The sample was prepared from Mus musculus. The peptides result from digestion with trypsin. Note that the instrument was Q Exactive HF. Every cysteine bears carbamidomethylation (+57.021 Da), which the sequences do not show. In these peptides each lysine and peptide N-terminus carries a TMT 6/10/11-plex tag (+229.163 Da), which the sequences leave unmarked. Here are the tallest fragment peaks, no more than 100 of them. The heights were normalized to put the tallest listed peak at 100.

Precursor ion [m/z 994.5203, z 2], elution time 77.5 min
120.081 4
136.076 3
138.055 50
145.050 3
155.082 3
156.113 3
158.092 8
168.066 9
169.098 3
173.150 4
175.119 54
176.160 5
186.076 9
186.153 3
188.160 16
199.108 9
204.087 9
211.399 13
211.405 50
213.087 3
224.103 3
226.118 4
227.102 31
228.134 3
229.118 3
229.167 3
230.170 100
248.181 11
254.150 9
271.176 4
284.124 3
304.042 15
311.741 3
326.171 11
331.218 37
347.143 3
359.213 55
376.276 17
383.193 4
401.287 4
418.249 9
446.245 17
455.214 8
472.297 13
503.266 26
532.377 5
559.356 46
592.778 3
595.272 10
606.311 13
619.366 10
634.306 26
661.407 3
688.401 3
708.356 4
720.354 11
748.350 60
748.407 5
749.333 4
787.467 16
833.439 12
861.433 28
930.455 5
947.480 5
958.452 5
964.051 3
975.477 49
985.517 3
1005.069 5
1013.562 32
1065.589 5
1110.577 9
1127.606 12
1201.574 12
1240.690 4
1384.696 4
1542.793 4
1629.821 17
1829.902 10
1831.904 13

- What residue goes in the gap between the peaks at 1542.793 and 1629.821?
  The separation is 87.028, consistent with serine (S) at residue mass 87.032.

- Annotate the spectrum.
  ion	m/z
y1 +R	175.119
y3 +LI	401.287
y5 +GT	559.356
y6 +E	688.401
y7 +V	787.467
y9 +PE	1013.562
y10 +N	1127.606
y11 +L	1240.690
y14 +GMN	1542.793
y15 +S	1629.821
b1 +E	359.213
b2 +S	446.245
b3 +G	503.266
b4 +M	634.306
b5 +N	748.350
b6 +L	861.433
b7 +N	975.477
b9 +PE	1201.574
y1-NH3	158.092
y2-NH3	271.176
y10-NH3	1110.577
b7-NH3	958.452
a1	331.218
a2	418.249
a4	606.311
a5	720.354
a6	833.439
a7	947.480
prec-H2O++	985.517
internal PE-CO	199.108
internal PE	227.102
internal NL	228.134
internal EV	229.118
internal PEV	326.171
internal PEVE	455.214
whole tag	230.170

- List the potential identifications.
  ESGMNLNPEVEGTLIR - 99%

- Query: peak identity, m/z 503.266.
  mz=503.266; ion=b3; description=the first 3 residues (ESG), charge 1+

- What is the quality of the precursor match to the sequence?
  The m/z calculates to 994.5196, so the error is +0.7 ppm.

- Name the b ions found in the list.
  b1, b2, b3, b4, b5, b6, b7 and b9.

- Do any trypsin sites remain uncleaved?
  No missed sites.